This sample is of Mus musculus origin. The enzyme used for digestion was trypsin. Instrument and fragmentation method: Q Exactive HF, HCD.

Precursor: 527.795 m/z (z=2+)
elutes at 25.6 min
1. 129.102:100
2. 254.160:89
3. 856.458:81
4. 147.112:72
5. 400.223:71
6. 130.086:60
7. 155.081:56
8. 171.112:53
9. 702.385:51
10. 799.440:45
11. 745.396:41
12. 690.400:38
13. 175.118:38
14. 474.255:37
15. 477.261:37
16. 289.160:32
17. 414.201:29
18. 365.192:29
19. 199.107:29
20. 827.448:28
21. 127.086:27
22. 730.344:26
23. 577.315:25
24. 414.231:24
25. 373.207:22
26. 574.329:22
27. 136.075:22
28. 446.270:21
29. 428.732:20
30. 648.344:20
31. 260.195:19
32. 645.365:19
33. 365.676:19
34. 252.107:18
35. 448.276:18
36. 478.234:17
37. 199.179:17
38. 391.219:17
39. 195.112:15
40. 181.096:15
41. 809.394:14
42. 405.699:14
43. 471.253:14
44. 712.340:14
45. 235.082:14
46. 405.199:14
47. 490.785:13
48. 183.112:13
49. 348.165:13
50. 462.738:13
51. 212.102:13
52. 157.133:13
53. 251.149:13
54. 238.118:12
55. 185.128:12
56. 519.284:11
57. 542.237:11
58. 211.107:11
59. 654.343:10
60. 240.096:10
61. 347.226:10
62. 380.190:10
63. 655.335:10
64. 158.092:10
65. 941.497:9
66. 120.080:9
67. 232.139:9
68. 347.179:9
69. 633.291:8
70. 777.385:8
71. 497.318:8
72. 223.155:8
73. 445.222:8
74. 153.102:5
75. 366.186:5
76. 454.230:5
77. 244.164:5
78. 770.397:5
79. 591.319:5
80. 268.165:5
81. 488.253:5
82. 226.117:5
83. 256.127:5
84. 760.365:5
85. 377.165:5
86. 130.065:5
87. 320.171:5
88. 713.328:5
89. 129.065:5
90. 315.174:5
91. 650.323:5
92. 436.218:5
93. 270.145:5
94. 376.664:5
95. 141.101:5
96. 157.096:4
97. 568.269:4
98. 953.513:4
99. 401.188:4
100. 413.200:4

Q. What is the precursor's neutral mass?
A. 1053.575 Da, which is the difference m/z − 1.00728 multiplied by 2.

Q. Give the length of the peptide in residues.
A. The peptide is 9 residues long.

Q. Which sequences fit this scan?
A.
  INHLETSLK: 99%

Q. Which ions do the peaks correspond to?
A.
y1 147.11
y2 260.20
y3 347.23
y4 448.28
y5 577.32
y5²⁺ 289.16
y6 690.40
y7 827.45
y7²⁺ 414.23
y8 941.50
y8²⁺ 471.25
b3 365.19
y1-H2O 129.10
y1-NH3 130.09
y8-NH3²⁺ 462.74
b2-NH3 211.11
b3-H2O 347.18
b3-NH3 348.17
b7-H2O 777.39
p-NH3²⁺ 519.28
HLE internal 380.19

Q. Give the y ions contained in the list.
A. y1, y2, y3, y4, y5, y6, y7 and y8.

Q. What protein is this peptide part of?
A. LEK1 (Cenpf, Q155P7), residues 637 to 645.

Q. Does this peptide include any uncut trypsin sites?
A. No missed cleavages.